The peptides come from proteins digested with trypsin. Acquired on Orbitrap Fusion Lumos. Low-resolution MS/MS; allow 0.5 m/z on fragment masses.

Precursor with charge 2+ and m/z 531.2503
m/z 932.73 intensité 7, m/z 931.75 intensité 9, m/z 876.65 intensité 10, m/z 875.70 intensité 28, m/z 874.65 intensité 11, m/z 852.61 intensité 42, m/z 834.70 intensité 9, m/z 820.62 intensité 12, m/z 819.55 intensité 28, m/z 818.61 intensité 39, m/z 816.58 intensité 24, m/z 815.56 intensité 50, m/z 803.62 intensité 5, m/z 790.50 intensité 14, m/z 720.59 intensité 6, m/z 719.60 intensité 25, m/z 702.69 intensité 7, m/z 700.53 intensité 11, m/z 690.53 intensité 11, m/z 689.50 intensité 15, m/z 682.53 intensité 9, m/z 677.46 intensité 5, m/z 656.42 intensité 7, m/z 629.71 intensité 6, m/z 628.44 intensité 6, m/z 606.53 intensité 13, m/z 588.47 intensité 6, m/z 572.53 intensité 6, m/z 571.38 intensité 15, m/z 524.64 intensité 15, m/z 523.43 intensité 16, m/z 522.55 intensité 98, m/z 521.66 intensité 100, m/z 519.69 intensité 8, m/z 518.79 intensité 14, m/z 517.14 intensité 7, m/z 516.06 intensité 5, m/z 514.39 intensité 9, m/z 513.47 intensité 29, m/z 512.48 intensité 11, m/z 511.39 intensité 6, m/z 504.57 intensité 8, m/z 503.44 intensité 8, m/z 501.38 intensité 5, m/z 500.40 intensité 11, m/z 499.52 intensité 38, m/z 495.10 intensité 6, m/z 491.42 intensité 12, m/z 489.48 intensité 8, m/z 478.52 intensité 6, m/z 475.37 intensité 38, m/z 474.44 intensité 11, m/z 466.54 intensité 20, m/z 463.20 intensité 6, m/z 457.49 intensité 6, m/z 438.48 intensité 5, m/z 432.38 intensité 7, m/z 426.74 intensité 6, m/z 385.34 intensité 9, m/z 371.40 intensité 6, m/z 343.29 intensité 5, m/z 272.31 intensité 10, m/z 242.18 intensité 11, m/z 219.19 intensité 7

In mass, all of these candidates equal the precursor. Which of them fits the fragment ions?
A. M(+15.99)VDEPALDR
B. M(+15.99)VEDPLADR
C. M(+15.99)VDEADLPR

C
The counts of b and y ions that match are 7 for A, 7 for B and 10 for C.

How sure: confident
Peak labels:
219.19 a2
272.31 y2
385.34 y3
491.42 b4
500.40 y4
571.38 y5
572.53 y5 isotope
677.46 b6
682.53 y6-H2O
700.53 y6
790.50 b7
815.56 y7
816.58 y7 isotope